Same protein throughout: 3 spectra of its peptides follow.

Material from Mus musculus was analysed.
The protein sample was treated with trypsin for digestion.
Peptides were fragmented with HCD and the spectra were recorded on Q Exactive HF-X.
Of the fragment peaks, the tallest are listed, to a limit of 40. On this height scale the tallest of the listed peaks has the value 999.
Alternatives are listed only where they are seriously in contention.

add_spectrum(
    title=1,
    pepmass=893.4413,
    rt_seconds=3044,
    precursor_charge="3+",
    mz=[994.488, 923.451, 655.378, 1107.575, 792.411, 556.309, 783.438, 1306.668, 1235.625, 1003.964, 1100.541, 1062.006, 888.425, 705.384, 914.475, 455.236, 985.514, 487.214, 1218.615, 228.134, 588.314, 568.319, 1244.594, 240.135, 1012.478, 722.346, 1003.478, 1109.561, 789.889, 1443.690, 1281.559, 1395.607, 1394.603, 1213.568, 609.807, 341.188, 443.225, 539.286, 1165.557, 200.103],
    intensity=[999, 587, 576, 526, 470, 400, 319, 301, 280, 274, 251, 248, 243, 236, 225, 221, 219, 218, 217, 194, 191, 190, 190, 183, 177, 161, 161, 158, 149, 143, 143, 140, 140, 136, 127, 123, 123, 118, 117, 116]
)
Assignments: {"994.488": "y9", "923.451": "y8", "655.378": "b6", "1107.575": "y10", "792.411": "y7", "556.309": "b5", "783.438": "b7", "1306.668": "y12", "1235.625": "y11", "1003.964": "y19-NH3++", "1100.541": "b10", "1062.006": "y20++", "705.384": "y6", "914.475": "b8", "455.236": "y4", "985.514": "b9", "1218.615": "y11-NH3", "228.134": "int VQ", "568.319": "y5", "1244.594": "b12", "240.135": "b2-H2O", "1012.478": "y19++", "722.346": "b14++", "1003.478": "y19-H2O++", "789.889": "y15++", "1443.690": "b14", "609.807": "y11-NH3++", "443.225": "b4", "539.286": "b5-NH3", "200.103": "int QA"}
What it could be:
- KENALVQMADGSQAQLAMSHLNGHK (confidence 0.99)

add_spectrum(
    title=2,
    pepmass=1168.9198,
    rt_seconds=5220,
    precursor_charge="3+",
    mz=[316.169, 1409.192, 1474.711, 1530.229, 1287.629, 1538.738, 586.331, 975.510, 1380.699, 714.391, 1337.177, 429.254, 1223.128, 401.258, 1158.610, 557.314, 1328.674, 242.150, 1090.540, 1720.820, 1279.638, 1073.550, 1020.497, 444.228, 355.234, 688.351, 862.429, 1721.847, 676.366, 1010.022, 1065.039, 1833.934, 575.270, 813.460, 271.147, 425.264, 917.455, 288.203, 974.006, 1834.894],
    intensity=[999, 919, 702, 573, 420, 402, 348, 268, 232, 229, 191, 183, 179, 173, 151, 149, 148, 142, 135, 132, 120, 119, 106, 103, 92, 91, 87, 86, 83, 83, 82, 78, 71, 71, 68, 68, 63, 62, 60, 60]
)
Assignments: {"316.169": "b3", "1409.192": "y25++", "1474.711": "y26++", "1530.229": "y27-NH3++", "1287.629": "y22++", "1538.738": "y27++", "975.510": "y8", "1380.699": "y24++", "1337.177": "y23++", "429.254": "b4", "1223.128": "y21++", "401.258": "a4", "1158.610": "y20++", "557.314": "b5", "1328.674": "y23-NH3++", "242.150": "int IQ", "1090.540": "y9", "1720.820": "y14", "1073.550": "y18++", "355.234": "int LIQ", "688.351": "b6", "862.429": "y7", "676.366": "y5", "1065.039": "y18-NH3++", "1833.934": "y15", "425.264": "y3", "917.455": "y15++", "288.203": "y2", "974.006": "y16++"}
What it could be:
- MALIQMGSVEEAVQALIELHNHDLGENHHLR (confidence 0.99)

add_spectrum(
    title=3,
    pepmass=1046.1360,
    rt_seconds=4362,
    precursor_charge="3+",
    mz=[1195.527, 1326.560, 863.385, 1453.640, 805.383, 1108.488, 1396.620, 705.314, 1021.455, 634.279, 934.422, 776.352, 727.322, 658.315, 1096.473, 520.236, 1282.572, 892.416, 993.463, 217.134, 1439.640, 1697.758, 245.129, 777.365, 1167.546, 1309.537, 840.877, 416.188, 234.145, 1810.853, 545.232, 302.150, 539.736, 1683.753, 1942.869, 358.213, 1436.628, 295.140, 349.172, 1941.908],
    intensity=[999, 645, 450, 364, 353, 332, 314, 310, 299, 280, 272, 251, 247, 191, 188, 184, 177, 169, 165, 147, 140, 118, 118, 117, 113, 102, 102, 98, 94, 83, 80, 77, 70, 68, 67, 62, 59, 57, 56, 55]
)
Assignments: {"1326.560": "y14", "863.385": "y9", "1453.640": "b14", "805.383": "b7", "1108.488": "y12", "1396.620": "b13", "705.314": "y7", "1021.455": "y11", "634.279": "y6", "934.422": "y10", "776.352": "y8", "727.322": "b14++", "658.315": "b6", "1096.473": "b10", "520.236": "y5", "1282.572": "b12", "892.416": "b8", "993.463": "b9", "217.134": "int PF-CO", "1439.640": "y15", "1697.758": "b16", "245.129": "int PF", "1309.537": "y14-NH3", "840.877": "b16-NH3++", "416.188": "b4", "234.145": "y2", "1810.853": "b17", "545.232": "b5", "302.150": "int GPF", "539.736": "b10-H2O++", "1683.753": "y17", "358.213": "int PFI", "349.172": "y3"}
What it could be:
- RGSDELFSTCVSNGPFIMSSSASAANGNDSK (confidence 0.99)

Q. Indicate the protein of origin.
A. Polypyrimidine tract-binding protein 1 (Ptbp1, P17225).

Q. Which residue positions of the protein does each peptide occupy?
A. RGSDELFSTCVSNGPFIMSSSASAANGNDSK (14-44), KENALVQMADGSQAQLAMSHLNGHK (398-422), MALIQMGSVEEAVQALIELHNHDLGENHHLR (517-547).

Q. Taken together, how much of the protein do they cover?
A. 16% coverage, from 87 of 555 residues.